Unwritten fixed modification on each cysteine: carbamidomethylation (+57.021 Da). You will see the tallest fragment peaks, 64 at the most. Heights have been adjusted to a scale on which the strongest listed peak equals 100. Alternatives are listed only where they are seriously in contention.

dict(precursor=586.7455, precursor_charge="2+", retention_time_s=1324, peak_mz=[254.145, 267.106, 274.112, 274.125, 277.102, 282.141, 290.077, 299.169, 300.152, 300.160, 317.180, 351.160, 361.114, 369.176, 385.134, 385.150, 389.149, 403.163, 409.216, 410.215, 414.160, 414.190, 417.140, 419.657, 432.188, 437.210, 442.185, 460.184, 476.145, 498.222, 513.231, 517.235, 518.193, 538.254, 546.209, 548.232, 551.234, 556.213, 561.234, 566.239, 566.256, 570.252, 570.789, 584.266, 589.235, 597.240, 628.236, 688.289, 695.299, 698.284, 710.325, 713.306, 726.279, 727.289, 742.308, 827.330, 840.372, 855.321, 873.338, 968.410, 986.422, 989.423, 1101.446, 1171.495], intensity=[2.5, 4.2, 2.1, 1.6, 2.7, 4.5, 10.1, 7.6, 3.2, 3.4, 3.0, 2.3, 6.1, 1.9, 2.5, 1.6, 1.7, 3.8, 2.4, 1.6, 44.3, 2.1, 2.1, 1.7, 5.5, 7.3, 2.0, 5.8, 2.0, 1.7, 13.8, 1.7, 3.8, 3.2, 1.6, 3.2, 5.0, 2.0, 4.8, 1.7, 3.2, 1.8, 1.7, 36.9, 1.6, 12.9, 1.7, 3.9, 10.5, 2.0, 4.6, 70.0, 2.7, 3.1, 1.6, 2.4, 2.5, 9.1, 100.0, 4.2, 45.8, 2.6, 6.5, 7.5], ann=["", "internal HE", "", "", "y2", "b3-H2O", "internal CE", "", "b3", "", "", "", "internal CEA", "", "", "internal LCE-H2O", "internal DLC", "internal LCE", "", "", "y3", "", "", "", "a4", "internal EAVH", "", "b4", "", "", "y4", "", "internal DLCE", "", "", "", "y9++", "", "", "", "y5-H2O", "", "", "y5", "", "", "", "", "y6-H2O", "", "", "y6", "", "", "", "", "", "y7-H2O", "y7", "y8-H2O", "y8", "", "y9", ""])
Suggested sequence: ADLCEAVHEE
Confidence: confident, 99%
Could also be: none close
Modified residues: only the fixed ones; Calculated monoisotopic mass: 1171.4816 Da; Intensity explained: 78%; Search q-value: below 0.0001; Species: Caulobacter vibrioides; Neutral mass: 1171.476 Da; Termini: one end was not made by the enzyme

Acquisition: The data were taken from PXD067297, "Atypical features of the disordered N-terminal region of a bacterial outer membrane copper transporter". This sample is of Caulobacter vibrioides NA1000 origin. Peptides were produced with trypsin as the protease. The measurements were made on timsTOF Pro.